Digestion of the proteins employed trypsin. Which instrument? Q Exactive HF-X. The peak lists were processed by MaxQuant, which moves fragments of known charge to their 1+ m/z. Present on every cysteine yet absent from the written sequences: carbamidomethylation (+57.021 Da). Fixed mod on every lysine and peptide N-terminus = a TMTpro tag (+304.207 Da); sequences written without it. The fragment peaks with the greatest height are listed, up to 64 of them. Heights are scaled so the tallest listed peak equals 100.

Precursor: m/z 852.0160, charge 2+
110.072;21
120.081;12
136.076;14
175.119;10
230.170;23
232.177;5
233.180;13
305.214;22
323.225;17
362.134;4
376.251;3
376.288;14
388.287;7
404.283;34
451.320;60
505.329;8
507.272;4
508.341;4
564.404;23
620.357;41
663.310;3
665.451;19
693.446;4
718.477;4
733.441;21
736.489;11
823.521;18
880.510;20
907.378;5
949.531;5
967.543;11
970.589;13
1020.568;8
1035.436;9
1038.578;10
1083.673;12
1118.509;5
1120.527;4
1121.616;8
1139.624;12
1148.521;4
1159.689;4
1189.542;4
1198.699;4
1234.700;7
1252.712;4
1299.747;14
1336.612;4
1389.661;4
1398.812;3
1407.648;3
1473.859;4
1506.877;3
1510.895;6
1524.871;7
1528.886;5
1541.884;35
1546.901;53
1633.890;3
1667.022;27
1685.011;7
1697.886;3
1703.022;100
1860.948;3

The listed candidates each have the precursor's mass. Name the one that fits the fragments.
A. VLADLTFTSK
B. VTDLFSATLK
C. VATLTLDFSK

Which one? B, VTDLFSATLK.

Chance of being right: 99%
Peaks accounted for: 451.320 [y1], 564.404 [y2], 665.451 [y3], 736.489 [y4], 823.521 [y5], 970.589 [y6], 1083.673 [y7], 1198.699 [y8], 1299.747 [y9], 404.283 [b1], 505.329 [b2], 620.357 [b3], 733.441 [b4], 880.510 [b5], 967.543 [b6], 1038.578 [b7], 1139.624 [b8], 1252.712 [b9], 718.477 [y4-18], 949.531 [b6-18], 1020.568 [b7-18], 1121.616 [b8-18], 1234.700 [b9-18], 376.288 [a1], 1703.022 [parent], 120.081 [imm. F], 305.214 [whole tag]